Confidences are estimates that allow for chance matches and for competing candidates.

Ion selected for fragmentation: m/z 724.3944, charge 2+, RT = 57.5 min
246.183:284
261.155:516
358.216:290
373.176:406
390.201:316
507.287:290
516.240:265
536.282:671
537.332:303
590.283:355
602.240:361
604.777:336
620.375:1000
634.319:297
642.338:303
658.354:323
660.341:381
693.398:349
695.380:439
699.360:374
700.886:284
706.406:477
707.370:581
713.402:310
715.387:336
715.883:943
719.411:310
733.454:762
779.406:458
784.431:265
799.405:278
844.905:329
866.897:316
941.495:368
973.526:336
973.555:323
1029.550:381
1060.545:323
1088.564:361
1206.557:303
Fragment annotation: {"620.375": "y5+", "715.883": "prec-NH3++", "733.454": "y6+", "536.282": "b9-NH3++", "261.155": "y2+", "941.495": "b8+", "602.240": "b5+", "1088.564": "b9+", "715.387": "prec-H2O++", "658.354": "y11-NH3++", "642.338": "b11-H2O++", "507.287": "y4+"}
Assignment: S[+27.9949]KDNELLLFVNK (75%) or [+27.9949]-SKDNELLLFVNK (10%)
The peaks do not settle the modification site.
Source protein: Mucosal pentraxin (MPTX, Q3T166) | Location: 75-86

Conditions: The sample comes from Bos taurus. Conditions of this sample: material: feces; setting: rewilded free-ranging herd, forest and coastal foraging; extract: microbial cell protein, in-gel tryptic digest. The proteins were cleaved with trypsin. Data were collected on timsTOF Pro.